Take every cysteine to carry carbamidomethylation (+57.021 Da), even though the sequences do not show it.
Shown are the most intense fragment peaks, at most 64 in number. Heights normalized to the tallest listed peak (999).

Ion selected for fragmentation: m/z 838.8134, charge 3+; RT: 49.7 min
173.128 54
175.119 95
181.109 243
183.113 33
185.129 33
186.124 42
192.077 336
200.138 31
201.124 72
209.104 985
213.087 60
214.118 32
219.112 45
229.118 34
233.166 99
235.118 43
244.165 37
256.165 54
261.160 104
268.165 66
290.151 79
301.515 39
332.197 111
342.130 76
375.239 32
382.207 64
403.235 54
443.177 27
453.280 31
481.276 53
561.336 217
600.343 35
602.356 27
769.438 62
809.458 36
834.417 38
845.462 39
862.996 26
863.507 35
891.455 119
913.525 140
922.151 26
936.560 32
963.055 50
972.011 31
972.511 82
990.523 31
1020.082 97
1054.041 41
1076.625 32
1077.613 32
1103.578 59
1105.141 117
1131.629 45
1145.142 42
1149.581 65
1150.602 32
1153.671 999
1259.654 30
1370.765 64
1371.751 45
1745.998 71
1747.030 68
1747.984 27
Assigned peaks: {"173.128": "VT-CO internal", "175.119": "y1", "181.109": "a2", "183.113": "VT-H2O internal", "185.129": "AL internal", "186.124": "y3-H2O(2+)", "201.124": "VT internal", "209.104": "b2", "214.118": "NV internal", "235.118": "HP internal", "268.165": "PGL internal", "382.207": "PGLN internal", "481.276": "PGLNV internal", "561.336": "y5", "862.996": "y17(2+)", "891.455": "y9", "913.525": "y18(2+)", "963.055": "y19(2+)", "972.511": "y10-H2O", "990.523": "y10", "1020.082": "y20(2+)", "1076.625": "y21(2+)", "1105.141": "y22(2+)", "1145.142": "y23-NH3(2+)", "1153.671": "y23(2+)", "1370.765": "y14"}
Leading candidate: AHPGLNVTVVRPAVLVGGTDTALTR, 0.99
Elemental formula: C110H188N34O33
Monoisotopic mass: 2513.4078 Da
Precursor error: +4.2 ppm
Share of listed intensity explained: 64%
Cleavages seen: 12 of 24
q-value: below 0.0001
Neutral mass: 2513.418 Da

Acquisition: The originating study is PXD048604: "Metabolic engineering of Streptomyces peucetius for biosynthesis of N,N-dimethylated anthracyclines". Organism: Streptomyces peucetius subsp. caesius. The proteins underwent trypsin digestion. Precursors were fragmented using HCD; instrument: Q Exactive HF.